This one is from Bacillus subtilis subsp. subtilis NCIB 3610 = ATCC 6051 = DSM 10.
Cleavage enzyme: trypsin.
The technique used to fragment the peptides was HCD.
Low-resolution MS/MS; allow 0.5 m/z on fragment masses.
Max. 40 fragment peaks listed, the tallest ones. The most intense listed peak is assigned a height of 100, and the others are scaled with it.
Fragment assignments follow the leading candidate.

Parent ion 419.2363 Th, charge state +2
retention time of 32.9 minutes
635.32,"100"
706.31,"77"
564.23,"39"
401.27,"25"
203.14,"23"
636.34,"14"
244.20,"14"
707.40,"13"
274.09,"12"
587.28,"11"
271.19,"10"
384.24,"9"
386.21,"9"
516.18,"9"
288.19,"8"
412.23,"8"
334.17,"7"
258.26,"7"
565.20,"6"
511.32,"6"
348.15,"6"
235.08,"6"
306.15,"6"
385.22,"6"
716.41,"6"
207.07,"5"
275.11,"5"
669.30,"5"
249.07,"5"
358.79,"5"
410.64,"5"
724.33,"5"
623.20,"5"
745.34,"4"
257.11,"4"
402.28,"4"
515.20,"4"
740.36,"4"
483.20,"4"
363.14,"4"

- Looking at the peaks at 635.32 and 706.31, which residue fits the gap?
  Delta = 70.99; match: alanine (A) (residue mass 71.04).

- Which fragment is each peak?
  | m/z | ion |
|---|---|
| 288.19 | y2 |
| 401.27 | y3 |
| 564.23 | y4 |
| 635.32 | y5 |
| 706.31 | y6 |
| 203.14 | b2 |
| 274.09 | b3 |
| 271.19 | y2-NH3 |
| 384.24 | y3-NH3 |
| 402.28 | y3 isotope |
| 565.20 | y4 isotope |
| 636.34 | y5 isotope |
| 707.40 | y6 isotope |

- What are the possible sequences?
  MAAYIIR (confidence 99%)

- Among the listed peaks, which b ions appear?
  b2 and b3.

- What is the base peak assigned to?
  Peak at m/z 635.32, assigned y5: the last 5 residues (AYIIR), charge 1+.